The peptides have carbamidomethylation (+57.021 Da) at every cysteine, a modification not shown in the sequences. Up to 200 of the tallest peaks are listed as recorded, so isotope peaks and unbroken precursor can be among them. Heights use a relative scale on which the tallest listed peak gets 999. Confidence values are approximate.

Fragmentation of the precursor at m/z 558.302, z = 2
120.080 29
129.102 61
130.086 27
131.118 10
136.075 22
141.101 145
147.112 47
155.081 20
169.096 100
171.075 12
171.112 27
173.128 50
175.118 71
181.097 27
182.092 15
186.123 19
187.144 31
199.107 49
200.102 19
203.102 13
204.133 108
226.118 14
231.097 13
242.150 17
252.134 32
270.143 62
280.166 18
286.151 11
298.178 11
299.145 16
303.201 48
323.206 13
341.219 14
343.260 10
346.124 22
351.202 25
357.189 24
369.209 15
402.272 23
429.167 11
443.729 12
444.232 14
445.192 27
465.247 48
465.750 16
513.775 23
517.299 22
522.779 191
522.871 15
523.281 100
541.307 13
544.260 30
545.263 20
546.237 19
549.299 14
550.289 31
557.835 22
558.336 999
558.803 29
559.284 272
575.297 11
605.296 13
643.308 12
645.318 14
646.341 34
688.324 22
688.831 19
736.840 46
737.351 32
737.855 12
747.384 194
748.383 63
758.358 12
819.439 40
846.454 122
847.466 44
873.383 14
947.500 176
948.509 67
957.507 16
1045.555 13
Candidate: APTVTEDVVGK [99%]
Molecular formula: C48H82N12O18
Share of listed intensity explained: 47%
Bond coverage: 10 of 10
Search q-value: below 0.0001
Protein match: SHC-transforming protein homolog 1 (shc-1, Q9TYT3)
Protein positions: 199-209
Species: Caenorhabditis elegans
Observed mass: 1114.589 Da
Matched peaks:
- y1-H2O, 129.102
- y1-NH3, 130.086
- a2, 141.101
- y1, 147.112
- b2, 169.096
- int(PT-CO), 171.112
- int(PT-H2O), 181.097
- y2-H2O, 186.123
- int(PT), 199.107
- int(TE-CO), 203.102
- y2, 204.133
- int(TE), 231.097
- a3, 242.150
- b3-H2O, 252.134
- b3, 270.143
- y3, 303.201
- a4, 341.219
- int(TED), 346.124
- b4-H2O, 351.202
- b4, 369.209
- y4, 402.272
- int(VTED), 445.192
- y9-H2O++, 465.247
- y9-H2O++ M+1, 465.750
- y10-H2O++, 513.775
- y5, 517.299
- y10++, 522.779
- y10++ M+1, 523.281
- parent-H2O++, 549.299
- y6, 646.341
- y7, 747.384
- y7 M+1, 748.383
- y8, 846.454
- y9, 947.500
- y9 M+1, 948.509

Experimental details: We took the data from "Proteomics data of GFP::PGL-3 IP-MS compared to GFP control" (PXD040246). The sample was sourced from Caenorhabditis elegans. Sample conditions: material: embryos; treatment: heat stress (26 °C); extract: GFP-Trap immunoprecipitation. The peptides result from digestion with trypsin. The fragmentation method was HCD, and the measurements were made on Orbitrap Exploris 480.